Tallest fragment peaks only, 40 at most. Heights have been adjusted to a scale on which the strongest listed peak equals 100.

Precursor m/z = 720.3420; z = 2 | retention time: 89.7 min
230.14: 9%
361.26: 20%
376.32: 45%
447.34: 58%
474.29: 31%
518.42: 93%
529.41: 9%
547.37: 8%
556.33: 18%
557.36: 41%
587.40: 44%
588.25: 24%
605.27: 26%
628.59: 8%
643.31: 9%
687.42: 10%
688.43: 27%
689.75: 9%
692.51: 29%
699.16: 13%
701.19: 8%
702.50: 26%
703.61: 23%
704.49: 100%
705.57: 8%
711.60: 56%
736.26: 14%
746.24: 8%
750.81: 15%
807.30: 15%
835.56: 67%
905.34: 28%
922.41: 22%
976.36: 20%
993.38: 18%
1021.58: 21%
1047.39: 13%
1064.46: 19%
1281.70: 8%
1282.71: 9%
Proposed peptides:
  C[Carbamidomethyl]SGNWMWAAK[TMT6plex] [99%]
PTMs: carbamidomethylation on C1 and a TMT 6/10/11-plex tag on K10 | Theoretical neutral mass: 1438.6689 Da | Error: +0.4 ppm | Bonds covered: 6 of 9 | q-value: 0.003 | Protein: Phosphoribosylformylglycinamidine synthase (PFAS, O15067) | Species: Homo sapiens | Measured neutral mass: 1438.669 Da | Order taken from the database: C1-N4
Assignments: y1 376.32 | y2 447.34 | y3 518.42 | y4 704.49 | y5 835.56 | y6 1021.58 | b5 605.27 | b6 736.26 | b7 922.41 | b8 993.38 | b9 1064.46 | y4-NH3 687.42 | b2-H2O 230.14 | b7-NH3 905.34 | b8-NH3 976.36 | b9-NH3 1047.39 | precursor-H2O++ 711.60 | y4 isotope 705.57

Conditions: Biological source: Homo sapiens. Recorded for this sample: run type: fraction series; strain: Jurkat; material: cells; health: T-cell acute lymphoblastic leukemia cell line; time: 4 hours; tmt channels: vehicle (DMSO) x3, ALV1 1 µM, ALV2 1 µM; fraction: 9. Protease for the digest: trypsin. The instrument was Orbitrap Fusion Lumos, and the fragmentation method was CID. Fragment tolerance: 0.5 m/z.